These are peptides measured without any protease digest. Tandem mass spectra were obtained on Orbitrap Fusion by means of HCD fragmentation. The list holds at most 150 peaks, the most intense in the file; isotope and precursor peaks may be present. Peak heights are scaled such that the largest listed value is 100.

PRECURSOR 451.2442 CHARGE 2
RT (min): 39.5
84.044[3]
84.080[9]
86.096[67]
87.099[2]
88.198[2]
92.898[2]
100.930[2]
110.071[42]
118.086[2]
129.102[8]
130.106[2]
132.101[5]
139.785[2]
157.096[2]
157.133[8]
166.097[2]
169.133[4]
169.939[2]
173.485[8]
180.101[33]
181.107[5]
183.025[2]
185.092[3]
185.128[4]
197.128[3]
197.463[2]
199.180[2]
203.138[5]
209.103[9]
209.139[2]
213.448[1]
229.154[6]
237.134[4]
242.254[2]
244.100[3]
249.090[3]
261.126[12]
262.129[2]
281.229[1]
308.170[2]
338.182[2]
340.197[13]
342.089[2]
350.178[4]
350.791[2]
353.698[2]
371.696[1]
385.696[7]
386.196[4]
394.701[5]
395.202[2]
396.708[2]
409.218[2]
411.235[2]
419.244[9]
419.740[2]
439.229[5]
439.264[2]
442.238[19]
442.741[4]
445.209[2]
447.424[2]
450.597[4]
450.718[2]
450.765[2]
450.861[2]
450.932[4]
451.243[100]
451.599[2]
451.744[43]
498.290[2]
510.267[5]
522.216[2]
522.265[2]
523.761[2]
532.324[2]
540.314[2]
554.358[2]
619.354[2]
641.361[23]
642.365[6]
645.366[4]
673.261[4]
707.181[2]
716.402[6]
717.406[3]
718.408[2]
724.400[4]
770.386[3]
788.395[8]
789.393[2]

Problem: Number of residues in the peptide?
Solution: A total of 8 residues.

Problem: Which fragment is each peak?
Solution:
ion	m/z
y_1+ +I	132.101
y_2+ +A	203.138
y_3+ +H	340.197
y_4+ +V	439.264
y_5+ +T	540.314
y_6+ +T	641.361
y_7+ +M(ox)	788.395
y_7++	394.701
b_2+ +LM(ox)	261.126
b_6++	350.178
b_7+ +A	770.386
b_7++	385.696
y_2-H2O+	185.128
y_7-CH4SO+	724.400
b_2-CH4SO+	197.128
b_4-H2O+	445.209
b_5-CH4SO+	498.290
parent-CH4SO++	419.244
parent-H2O++	442.238
parent++	451.243
int. HA-CO	181.107
int. HA	209.103
int. VH-CO	209.139
int. VH	237.134
int. M(ox)T	249.090
int. VHA	308.170
int. TVH	338.182
int. TVHA	409.218
int. TTVH	439.229
immonium L/I	86.096
immonium H	110.071
immonium L/I iso1	87.099
b_2+ iso1	262.129
b_7++ iso1	386.196
y_7++ iso1	395.202
parent-H2O++ iso1	442.741
parent++ iso1	451.744
y_6+ iso1	642.365
y_7+ iso1	789.393

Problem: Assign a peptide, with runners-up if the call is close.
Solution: LM(ox)TTVHAI (prob. 99%)

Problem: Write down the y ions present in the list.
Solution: y1, y2, y3, y4, y5, y6 and y7.

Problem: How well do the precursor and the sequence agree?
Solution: The theoretical m/z is 451.2442, which gives an error of 0.0 ppm.

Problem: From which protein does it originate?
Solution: Glyceraldehyde-3-phosphate dehydrogenase (GAPDH, P04406), residues 174 to 181.

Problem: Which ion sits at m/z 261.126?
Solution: m/z 261.126 corresponds to b_2+, i.e. the first 2 residues (LM), charge 1+.